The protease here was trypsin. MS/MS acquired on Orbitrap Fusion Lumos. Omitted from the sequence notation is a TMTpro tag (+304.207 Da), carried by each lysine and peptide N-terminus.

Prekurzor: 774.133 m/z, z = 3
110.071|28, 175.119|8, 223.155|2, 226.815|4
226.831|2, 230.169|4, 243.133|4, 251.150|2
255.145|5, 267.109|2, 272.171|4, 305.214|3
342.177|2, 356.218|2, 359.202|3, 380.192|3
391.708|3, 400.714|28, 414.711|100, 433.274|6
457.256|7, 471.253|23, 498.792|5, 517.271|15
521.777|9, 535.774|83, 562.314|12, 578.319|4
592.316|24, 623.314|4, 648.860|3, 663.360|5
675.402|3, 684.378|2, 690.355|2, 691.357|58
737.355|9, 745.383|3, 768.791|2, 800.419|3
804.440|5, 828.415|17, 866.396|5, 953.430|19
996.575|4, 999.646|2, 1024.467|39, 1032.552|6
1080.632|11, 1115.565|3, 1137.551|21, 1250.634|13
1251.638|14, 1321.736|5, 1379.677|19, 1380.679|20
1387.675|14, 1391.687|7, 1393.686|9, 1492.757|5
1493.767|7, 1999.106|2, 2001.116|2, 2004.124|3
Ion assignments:
- 175.119: y1 +R
- 996.575: y5
- 498.792: y5^2+
- 1321.736: y8 +PLD
- 999.646: b3 +YKV
- 305.214: cleaved tag
Top hit: YKVPLDEYPKR
Assignment confidence: 50%
Competing matches: YKVPLDEYKPR (40%)
Two adjacent residues could be the other way round.
Probably mixed in: QEEHIELIASENYTSPR [z=3] - y2 272.171, y3 359.202, b2 562.314, y5 623.314, b3 691.357, y6 737.355, b4 828.415, y7 866.396, y8 953.430, y9 1024.467, y10 1137.551, y11 1250.634, y12 1379.677, y13 1492.757